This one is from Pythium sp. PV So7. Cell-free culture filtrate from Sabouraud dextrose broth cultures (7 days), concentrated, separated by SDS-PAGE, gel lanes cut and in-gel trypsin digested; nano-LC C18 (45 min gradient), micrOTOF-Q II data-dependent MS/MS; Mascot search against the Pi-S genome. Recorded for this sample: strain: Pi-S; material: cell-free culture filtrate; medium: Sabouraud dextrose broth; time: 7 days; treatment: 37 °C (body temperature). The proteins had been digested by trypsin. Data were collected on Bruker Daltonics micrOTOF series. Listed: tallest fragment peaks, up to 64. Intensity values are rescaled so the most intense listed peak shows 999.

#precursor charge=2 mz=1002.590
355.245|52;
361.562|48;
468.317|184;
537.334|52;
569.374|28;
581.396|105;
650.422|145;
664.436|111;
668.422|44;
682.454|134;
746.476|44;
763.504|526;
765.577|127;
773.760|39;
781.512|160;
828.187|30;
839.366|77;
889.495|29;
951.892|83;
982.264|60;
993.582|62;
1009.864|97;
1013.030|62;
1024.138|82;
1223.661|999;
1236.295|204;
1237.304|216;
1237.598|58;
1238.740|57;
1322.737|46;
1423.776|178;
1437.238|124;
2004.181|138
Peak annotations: 468.317: b4 | 581.396: b5 | 664.436: b6-H2O | 682.454: b6 | 763.504: b7-H2O | 781.512: b7 | 993.582: p-H2O²⁺ | 1223.661: y11 | 1322.737: y12 | 1423.776: y13 | 2004.181: p
Best match: [Carbamidomethyl]-LLALLTVPLPEAEADIIR
Match confidence: very weak